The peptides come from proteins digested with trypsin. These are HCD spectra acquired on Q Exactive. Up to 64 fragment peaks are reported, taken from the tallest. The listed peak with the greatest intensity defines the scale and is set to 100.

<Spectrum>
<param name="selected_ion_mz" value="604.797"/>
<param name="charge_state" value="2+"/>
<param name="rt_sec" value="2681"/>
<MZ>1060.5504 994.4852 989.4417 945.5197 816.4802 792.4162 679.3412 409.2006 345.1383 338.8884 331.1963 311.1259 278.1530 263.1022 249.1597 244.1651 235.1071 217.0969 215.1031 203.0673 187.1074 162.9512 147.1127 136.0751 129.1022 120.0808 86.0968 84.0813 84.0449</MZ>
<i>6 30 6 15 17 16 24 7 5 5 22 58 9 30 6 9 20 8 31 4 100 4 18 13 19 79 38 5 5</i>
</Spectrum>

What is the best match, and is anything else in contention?
DVSDLSNTVMK
Confidence in the match: very high, 99%
Other contenders: nothing close

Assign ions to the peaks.
187.1074 a2
86.0968 imm L/I
215.1031 b2
994.4852 y9
679.3412 y6
129.1022 y1-18
147.1127 y1
278.1530 y2
84.0813 imm K-17
203.0673 int(SD)

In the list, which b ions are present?
b2.

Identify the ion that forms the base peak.
The m/z 187.1074 peak is a2, meaning the first 2 residues (DV), charge 1+, minus CO.

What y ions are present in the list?
y1, y2, y6 and y9.

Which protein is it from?
Membrane-anchored lipid-binding protein LAM1 (LAM1, P38851), residues 100 to 110.